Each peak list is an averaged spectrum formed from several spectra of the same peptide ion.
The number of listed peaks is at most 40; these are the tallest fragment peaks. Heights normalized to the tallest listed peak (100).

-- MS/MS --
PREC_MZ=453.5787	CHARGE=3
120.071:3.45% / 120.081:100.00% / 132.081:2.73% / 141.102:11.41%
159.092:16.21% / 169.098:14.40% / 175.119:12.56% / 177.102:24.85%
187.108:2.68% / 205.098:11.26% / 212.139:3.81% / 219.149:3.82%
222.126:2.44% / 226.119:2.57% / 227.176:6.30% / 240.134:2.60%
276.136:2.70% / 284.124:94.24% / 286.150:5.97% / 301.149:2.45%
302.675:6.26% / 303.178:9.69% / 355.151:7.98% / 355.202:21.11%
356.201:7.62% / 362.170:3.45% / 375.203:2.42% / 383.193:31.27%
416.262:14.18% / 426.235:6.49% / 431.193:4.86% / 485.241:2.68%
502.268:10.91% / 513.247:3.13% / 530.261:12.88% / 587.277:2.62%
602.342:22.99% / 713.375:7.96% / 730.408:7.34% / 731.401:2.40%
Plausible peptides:
* PADVFVQWLQR (0.99)
Modified residues: none
Elemental formula: C64H95N17O16
Calculated monoisotopic mass: 1357.7143 Da
Backbone bonds with an ion: 8 of 10
Fragment matches:
| m/z | ion |
|---|---|
| 120.081 | imm. F |
| 284.124 | b3 |
| 383.193 | b4 |
| 602.342 | y4 |
| 355.202 | a4 |
| 159.092 | imm. W |
| 169.098 | b2 |
| 416.262 | y3 |
| 530.261 | b5 |
| 175.119 | y1 |
| 141.102 | a2 |
| 502.268 | a5 |
| 303.178 | y2 |
| 713.375 | y5-NH3 |
| 356.201 | a4 isotope |
| 286.150 | y2-NH3 |
| 362.170 | int DVF |
| 375.203 | int FVQ |

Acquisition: Derived from Escherichia coli. These are HCD spectra.